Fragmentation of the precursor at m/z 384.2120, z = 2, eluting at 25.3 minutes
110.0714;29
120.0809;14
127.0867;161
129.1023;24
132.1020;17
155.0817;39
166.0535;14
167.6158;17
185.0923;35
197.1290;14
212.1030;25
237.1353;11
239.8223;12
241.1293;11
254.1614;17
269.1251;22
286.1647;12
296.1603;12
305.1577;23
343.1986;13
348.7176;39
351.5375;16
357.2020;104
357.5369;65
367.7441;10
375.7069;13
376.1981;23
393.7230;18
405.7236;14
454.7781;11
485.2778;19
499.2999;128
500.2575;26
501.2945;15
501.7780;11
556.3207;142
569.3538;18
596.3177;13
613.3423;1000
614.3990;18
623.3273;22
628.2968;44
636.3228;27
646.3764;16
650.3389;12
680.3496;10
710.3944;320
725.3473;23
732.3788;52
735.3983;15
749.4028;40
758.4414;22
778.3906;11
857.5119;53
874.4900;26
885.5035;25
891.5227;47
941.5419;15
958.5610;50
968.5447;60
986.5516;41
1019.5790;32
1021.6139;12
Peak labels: a2+ 127.0867 | y1+ 132.1020 | b2+ 155.0817 | b3+ 212.1030 | a4+ 241.1293 | internal-PR 254.1614 | b4+ 269.1251 | y5+ 499.2999 | y6+ 556.3207 | y7-NH3+ 596.3177 | y7+ 613.3423 | b8+ 636.3228 | y8+ 710.3944
Candidate: GPGGPRGGL - 50%; or GPGGPRNL - 50%
Measured neutral mass: 766.409 Da

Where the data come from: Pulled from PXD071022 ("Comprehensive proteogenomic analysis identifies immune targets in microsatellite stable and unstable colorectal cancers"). The sample under study is from Homo sapiens. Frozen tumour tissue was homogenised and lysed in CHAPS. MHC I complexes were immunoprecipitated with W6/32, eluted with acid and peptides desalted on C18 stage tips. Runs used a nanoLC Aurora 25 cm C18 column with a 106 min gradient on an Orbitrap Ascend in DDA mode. Sample conditions: material: primary tumor tissue (colon); clinical group: colorectal adenocarcinoma; extract: HLA class I peptides (W6/32 immunoprecipitation). Protease digestion: not performed. Which instrument? Orbitrap Ascend.